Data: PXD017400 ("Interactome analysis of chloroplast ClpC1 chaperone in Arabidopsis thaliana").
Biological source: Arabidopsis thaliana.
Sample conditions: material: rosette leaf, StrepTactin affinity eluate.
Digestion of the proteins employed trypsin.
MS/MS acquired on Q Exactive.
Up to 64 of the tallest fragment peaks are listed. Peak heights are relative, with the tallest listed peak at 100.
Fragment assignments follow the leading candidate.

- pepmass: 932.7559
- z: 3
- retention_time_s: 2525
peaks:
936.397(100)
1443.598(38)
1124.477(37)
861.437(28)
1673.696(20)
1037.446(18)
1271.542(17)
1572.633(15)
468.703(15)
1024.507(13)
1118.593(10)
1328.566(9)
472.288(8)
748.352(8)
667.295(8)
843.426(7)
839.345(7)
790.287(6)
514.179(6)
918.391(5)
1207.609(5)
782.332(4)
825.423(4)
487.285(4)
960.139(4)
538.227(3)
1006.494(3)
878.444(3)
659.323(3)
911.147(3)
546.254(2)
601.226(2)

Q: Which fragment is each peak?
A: 667.295 -> y(5), 839.345 -> y(7), 936.397 -> y(8), 468.703 -> y(8) 2+, 1037.446 -> y(9), 1124.477 -> y(10), 1271.542 -> y(11), 1328.566 -> y(12), 1443.598 -> y(13), 1572.633 -> y(14), 1673.696 -> y(15), 748.352 -> b(7), 861.437 -> b(8), 1024.507 -> b(9), 918.391 -> y(8)-H2O, 843.426 -> b(8)-H2O, 1006.494 -> b(9)-H2O, 514.179 -> int(PGDED)

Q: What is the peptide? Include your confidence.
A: TTYGDPLIYVTEN(deam)GFSTPGDEDFEK (prob. 98%)

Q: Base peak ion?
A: What appears at m/z 936.397 is y(8), namely the last 8 residues (PGDEDFEK), charge 1+.

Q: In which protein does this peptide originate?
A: Myrosinase 1 (TGG1, P37702), residues 409 to 433; it is shared, with other genes numbering 2.

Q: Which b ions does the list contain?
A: b7, b8 and b9.

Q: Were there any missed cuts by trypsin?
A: Missed cleavages: none.